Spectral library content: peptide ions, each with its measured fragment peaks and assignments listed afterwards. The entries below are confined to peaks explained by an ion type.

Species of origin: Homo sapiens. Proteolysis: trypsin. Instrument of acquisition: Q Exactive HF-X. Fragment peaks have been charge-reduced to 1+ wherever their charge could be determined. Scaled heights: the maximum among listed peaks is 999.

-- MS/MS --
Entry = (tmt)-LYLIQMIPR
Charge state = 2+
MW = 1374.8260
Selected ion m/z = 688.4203
m/z 101.071, Int. 149 imm. Q
m/z 104.053, Int. 92 imm. M
m/z 112.087, Int. 46 imm. R-NH3
m/z 136.076, Int. 329 imm. Y
m/z 158.092, Int. 49 y1-NH3
m/z 175.119, Int. 222 y1
m/z 230.170, Int. 999 whole tag
m/z 255.145, Int. 194 y2-NH3
m/z 272.171, Int. 167 y2
m/z 315.259, Int. 145 a1
m/z 343.254, Int. 172 b1
m/z 373.190, Int. 39 int IQM
m/z 385.256, Int. 58 y3
m/z 506.317, Int. 165 b2
m/z 619.401, Int. 220 b3
m/z 732.485, Int. 207 b4
m/z 757.437, Int. 75 y6
m/z 860.543, Int. 256 b5
m/z 870.523, Int. 79 y7
m/z 991.587, Int. 99 b6
m/z 1033.586, Int. 195 y8
m/z 1375.832, Int. 739 p
Match confidence: 99%

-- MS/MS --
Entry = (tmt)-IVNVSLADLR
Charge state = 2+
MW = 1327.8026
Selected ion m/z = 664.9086
m/z 158.092, Int. 61 y1-NH3
m/z 175.119, Int. 288 y1
m/z 230.170, Int. 854 whole tag
m/z 271.176, Int. 88 y2-NH3
m/z 288.203, Int. 999 y2
m/z 315.259, Int. 308 a1
m/z 343.254, Int. 677 b1
m/z 414.327, Int. 59 a2
m/z 442.322, Int. 509 b2
m/z 556.365, Int. 424 b3
m/z 627.439, Int. 36 a4
m/z 655.433, Int. 73 b4
m/z 724.457, Int. 73 b5-H2O
m/z 742.467, Int. 91 b5
m/z 986.569, Int. 72 y9
m/z 1041.614, Int. 145 b8
m/z 1328.808, Int. 331 p
Match confidence: 99%

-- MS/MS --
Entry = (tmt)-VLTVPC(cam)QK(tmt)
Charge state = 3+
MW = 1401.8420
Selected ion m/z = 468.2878
m/z 101.071, Int. 48 imm. Q
m/z 133.043, Int. 93 imm. C(cam)
m/z 201.124, Int. 56 int TV
m/z 230.096, Int. 261 int PC(cam)-CO
m/z 230.170, Int. 861 whole tag
m/z 244.158, Int. 42 y2-NH3²⁺
m/z 258.091, Int. 206 int PC(cam)
m/z 301.244, Int. 179 a1
m/z 329.239, Int. 364 b1
m/z 376.276, Int. 904 y1
m/z 414.329, Int. 40 a2
m/z 442.323, Int. 482 b2
m/z 487.307, Int. 220 y2-NH3
m/z 504.335, Int. 590 y2
m/z 525.360, Int. 458 b3-H2O
m/z 543.371, Int. 999 b3
m/z 614.443, Int. 55 a4
m/z 624.429, Int. 142 b4-H2O
m/z 642.440, Int. 201 b4
m/z 647.340, Int. 104 y3-NH3
m/z 664.366, Int. 643 y3
m/z 761.418, Int. 525 y4
Match confidence: 99%

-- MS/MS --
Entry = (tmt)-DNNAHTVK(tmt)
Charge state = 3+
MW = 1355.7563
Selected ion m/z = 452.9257
m/z 110.071, Int. 999 imm. H
m/z 230.170, Int. 398 whole tag
m/z 345.197, Int. 34 b1
m/z 357.227, Int. 24 y4²⁺
m/z 358.265, Int. 31 y1-H2O
m/z 376.276, Int. 243 y1
m/z 391.193, Int. 53 b5²⁺
m/z 432.711, Int. 27 b6-H2O²⁺
m/z 441.717, Int. 36 b6²⁺
m/z 459.240, Int. 118 b2
m/z 475.344, Int. 169 y2
m/z 545.289, Int. 88 a3
m/z 573.283, Int. 336 b3
m/z 576.392, Int. 226 y3
m/z 616.326, Int. 161 a4
m/z 644.320, Int. 277 b4
m/z 695.441, Int. 99 y4-H2O
m/z 713.451, Int. 23 y4
m/z 1356.760, Int. 33 p
Match confidence: 99%